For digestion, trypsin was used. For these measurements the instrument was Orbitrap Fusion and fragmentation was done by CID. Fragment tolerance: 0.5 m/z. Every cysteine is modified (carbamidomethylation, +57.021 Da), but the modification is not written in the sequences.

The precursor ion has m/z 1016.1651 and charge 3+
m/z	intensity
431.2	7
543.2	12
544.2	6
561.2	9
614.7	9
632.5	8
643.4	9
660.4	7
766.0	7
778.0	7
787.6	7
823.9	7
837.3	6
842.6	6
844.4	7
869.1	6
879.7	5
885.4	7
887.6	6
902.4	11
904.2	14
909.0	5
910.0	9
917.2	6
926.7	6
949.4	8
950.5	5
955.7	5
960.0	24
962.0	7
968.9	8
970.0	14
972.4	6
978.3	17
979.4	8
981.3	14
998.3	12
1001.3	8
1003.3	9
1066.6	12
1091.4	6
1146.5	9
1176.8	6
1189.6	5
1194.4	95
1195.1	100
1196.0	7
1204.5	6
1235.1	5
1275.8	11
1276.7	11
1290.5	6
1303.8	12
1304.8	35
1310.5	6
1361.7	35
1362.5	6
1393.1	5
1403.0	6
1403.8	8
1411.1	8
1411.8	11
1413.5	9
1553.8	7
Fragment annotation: 1194.4 -> y23++, 1066.6 -> y20++, 998.3 -> b19-H2O++, 1275.8 -> y24++, 643.4 -> b6-NH3, 910.0 -> b17++, 614.7 -> y12++, 1411.1 -> y27++, 660.4 -> b6, 431.2 -> y4-NH3, 1091.4 -> y11
Shortlist:
1) LLVNGYPTGVEVCDAMVHGGPYPATSDAR | 0.90
Elemental formula: C132H204N36O43S2; Mass error: +13.5 ppm; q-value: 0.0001; Neutral mass: 3045.473 Da; Order not shown by the fragments: V3-G5, P7-G9, V10-V17, G19-R29